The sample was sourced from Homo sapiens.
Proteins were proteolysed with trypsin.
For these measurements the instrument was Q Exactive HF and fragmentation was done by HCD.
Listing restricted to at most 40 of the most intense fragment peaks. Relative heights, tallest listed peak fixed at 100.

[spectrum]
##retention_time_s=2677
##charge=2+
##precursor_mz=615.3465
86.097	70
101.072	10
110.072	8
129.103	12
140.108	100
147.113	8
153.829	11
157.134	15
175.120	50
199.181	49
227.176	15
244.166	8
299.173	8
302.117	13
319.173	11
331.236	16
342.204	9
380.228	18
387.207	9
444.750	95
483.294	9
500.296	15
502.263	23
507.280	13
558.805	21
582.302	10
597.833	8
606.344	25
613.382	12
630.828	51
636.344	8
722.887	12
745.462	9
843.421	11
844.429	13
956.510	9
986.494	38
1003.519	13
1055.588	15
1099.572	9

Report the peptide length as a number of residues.
Peptide length = 10 residues.

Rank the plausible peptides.
LLDEEISRVR (confident, 99%)

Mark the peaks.
ion	m/z
y7(2+)	444.75
imm(L/I)	86.10
y1	175.12
a2	199.18
y8-NH3	986.49
precursor-H2O(2+)	606.34
y8(2+)	502.26
y9(2+)	558.81
y6(2+)	380.23
b2	227.18
y4-NH3	500.30
y8	1003.52
y5-NH3	613.38
b8	956.51
b3	342.20
y9-NH3	1099.57

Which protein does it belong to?
KH domain-containing RNA-binding protein QKI (QKI, Q96PU8), residues 44 to 53.

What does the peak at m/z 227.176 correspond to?
Ion b2 is the peak at m/z 227.176: the first 2 residues (LL), charge 1+.

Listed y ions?
y1, y6, y7, y8 and y9.